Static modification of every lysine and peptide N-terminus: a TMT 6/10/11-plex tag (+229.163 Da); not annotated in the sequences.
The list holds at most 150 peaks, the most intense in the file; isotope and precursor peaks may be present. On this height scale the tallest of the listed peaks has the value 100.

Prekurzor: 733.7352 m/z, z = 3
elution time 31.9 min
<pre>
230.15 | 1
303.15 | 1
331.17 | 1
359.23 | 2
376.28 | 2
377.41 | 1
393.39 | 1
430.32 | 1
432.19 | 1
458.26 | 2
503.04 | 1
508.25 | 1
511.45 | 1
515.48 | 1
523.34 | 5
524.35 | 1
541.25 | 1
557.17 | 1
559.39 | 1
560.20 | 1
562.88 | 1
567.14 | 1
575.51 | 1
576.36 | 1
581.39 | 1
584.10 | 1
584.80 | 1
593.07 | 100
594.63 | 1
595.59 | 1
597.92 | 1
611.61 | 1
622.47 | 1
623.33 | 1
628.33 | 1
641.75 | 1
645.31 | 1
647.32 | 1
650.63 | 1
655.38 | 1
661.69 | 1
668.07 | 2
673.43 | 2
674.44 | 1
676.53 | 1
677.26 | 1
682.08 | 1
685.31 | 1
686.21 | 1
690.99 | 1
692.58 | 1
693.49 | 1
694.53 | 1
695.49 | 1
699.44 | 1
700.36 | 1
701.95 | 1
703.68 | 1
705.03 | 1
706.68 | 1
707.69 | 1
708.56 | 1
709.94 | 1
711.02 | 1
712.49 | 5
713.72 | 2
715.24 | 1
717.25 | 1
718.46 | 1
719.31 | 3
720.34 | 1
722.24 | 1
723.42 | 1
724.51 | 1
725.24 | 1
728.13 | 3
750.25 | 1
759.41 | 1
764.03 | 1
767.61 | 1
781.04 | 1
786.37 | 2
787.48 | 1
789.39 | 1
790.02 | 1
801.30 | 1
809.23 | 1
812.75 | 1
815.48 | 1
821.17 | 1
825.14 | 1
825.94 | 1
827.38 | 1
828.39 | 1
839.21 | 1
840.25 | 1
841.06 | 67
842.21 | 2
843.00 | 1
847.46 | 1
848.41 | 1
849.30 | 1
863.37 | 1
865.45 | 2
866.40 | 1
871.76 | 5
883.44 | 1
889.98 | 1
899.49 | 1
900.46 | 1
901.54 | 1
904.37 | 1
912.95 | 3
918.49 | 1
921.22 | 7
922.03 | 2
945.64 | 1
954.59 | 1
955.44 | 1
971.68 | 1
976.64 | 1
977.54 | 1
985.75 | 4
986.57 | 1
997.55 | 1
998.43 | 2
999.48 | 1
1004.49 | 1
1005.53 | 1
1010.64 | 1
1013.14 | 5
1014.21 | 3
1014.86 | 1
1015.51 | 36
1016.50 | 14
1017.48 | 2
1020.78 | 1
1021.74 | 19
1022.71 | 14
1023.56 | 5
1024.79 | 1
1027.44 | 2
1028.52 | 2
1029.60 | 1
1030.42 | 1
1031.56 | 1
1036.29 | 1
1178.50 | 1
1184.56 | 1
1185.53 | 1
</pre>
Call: EVTNLNDYRENVFK
Estimated confidence: 0.99
Modified residues: only the fixed ones; Elemental formula: C92[13C]8H157N23[15N]2O30; Mass error: +4.6 ppm; Share of listed intensity explained: 56%; Backbone bonds with an ion: 9 of 13; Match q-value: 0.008; Protein: Acidic leucine-rich nuclear phosphoprotein 32 family member A (ANP32A, P39687); Residues: 124-137; Organism: Homo sapiens; Measured neutral mass: 2198.184 Da; Specificity: one end was not made by the enzyme
Annotated peaks: y7 2+ 593.07 | b7 1015.51 | y6 1021.74 | b7 13C 1016.50 | y6 13C 1022.71 | y13 2+ 921.22 | y2 523.34 | y12 2+ 871.76 | b1 359.23 | b4 673.43 | b7-NH3 998.43 | b5 786.37 | y5 865.45 | b2 458.26 | y1 376.28 | y2 13C 524.35 | b5 13C 787.48 | b7-NH3 13C 999.48 | b4 13C 674.44 | y5 13C 866.40 | y1 13C 377.41

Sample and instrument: The sample derives from Homo sapiens. The protease here was trypsin. Acquired on Orbitrap Fusion Lumos with CID. MS2 resolution: low (0.5 m/z tolerance).